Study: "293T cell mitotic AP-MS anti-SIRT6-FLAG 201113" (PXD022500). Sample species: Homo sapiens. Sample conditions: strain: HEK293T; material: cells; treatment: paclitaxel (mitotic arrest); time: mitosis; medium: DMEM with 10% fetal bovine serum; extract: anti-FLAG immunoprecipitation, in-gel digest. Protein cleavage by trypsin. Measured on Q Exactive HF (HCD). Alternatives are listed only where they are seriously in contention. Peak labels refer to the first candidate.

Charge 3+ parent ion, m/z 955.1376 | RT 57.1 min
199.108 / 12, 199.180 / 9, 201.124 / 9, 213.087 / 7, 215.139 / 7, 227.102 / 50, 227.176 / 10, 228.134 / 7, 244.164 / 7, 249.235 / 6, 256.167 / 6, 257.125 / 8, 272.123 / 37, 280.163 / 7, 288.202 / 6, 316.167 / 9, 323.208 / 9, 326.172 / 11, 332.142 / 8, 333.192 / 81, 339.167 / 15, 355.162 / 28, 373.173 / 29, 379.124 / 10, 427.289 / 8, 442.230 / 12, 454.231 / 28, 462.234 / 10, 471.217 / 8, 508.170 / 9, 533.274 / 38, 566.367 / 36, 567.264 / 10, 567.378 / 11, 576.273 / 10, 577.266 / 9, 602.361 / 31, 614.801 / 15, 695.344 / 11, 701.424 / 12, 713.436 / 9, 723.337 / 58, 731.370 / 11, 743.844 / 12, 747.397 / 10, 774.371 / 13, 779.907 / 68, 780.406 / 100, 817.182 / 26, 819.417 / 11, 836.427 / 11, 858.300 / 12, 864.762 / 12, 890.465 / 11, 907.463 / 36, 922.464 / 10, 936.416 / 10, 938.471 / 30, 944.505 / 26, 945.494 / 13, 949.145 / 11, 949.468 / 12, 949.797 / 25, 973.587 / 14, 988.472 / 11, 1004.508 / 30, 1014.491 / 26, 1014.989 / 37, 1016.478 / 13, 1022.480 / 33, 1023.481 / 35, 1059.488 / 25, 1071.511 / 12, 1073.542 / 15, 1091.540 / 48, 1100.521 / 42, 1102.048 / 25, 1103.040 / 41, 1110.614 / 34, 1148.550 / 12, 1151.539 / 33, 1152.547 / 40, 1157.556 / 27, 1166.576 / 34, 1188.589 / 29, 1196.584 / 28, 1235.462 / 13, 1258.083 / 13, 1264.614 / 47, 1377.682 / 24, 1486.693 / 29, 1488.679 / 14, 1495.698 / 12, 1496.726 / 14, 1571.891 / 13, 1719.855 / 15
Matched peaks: 333.192 y2, 723.337 b6, 1091.540 y10, 1264.614 b11, 1100.521 b21-H2O^2, 1152.547 b10 M+1, 533.274 y4, 1014.989 y19^2 M+1, 272.123 b2, 907.463 b8, 1023.481 b19^2, 1151.539 b10, 1022.480 b9, 1004.508 y9, 1486.693 y14, 373.173 b3, 454.231 b8^2, 1196.584 y22^2, 355.162 b3-H2O, 1157.556 b22-NH3^2, 1014.491 y19^2, 949.797 precursor-NH3^3 M+1, 1377.682 b12, 1073.542 y10-H2O, 614.801 y11^2, 949.468 precursor-NH3^3, 864.762 y24^3, 743.844 y14^2, 836.427 b7, 949.145 precursor-H2O^3, 695.344 a6, 747.397 y6, 462.234 y3, 227.176 internal LI, 567.264 b10-H2O^2, 576.273 b10^2, 316.167 y2-NH3, 199.180 internal LI-CO, 201.124 internal TV, 215.139 internal TI, 228.134 internal IN
Proposed peptides:
  (+57.02)-VDTVNHLADELINSGHSDAATIAEWK - 0.45
  VD(+57.02)TVNHLADELINSGHSDAATIAEWK - 0.25
  none of these - 0.30
Neutral mass: 2862.391 Da